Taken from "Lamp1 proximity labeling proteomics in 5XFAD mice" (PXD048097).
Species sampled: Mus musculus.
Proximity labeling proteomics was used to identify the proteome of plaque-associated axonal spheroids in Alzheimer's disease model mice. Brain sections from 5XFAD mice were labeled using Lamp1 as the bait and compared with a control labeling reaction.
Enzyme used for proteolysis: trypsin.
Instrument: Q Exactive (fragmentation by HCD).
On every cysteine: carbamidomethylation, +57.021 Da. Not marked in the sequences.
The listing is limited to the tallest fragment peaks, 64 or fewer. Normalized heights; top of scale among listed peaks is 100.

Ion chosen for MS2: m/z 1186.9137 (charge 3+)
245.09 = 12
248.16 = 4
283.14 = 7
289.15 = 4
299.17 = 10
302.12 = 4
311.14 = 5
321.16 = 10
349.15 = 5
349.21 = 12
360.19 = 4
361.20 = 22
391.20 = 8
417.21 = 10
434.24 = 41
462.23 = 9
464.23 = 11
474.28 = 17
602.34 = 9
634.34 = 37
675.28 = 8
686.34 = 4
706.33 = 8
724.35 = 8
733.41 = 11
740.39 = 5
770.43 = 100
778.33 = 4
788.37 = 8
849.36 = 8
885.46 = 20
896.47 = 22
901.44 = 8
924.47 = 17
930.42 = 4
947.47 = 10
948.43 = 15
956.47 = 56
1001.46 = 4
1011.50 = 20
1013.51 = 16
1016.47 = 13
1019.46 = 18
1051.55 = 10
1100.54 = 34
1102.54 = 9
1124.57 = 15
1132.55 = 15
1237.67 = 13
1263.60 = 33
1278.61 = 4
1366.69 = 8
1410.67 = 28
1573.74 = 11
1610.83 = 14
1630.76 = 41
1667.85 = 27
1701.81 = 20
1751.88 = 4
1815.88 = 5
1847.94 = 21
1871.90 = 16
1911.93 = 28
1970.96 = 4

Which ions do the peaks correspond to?
361.20 is y(2) +WR; 474.28 is y(3) +I; 602.34 is y(4) +Q; 770.43 is y(6) +PA; 885.46 is y(7) +D; 1013.51 is y(8) +Q; 1100.54 is y(9) +S; 1263.60 is y(10) +Y; 1410.67 is y(11) +F; 1573.74 is y(12) +Y; 1630.76 is y(13) +G; 1701.81 is y(14) +A; 1871.90 is y(16) +GL; 1970.96 is y(17) +V; 391.20 is b(3) +FDK; 778.33 is b(6) +EEE; 849.36 is b(7) +A; 948.43 is b(8) +V; 1019.46 is b(9) +A; 1132.55 is b(10) +I; 245.09 is b(2)-18; 930.42 is b(8)-18; 1001.46 is b(9)-18; 1911.93 is b(19)-17; 956.47 is b(19)-17(2+); 283.14 is int. YF-28; 299.17 is int. IAN; 311.14 is int. YF

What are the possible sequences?
FDKEEEAVAIANAAEVGLAGYFYSQDPAQIWR 0.99

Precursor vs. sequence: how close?
Referenced to the computed m/z of 1186.9107, the error is +2.5 ppm.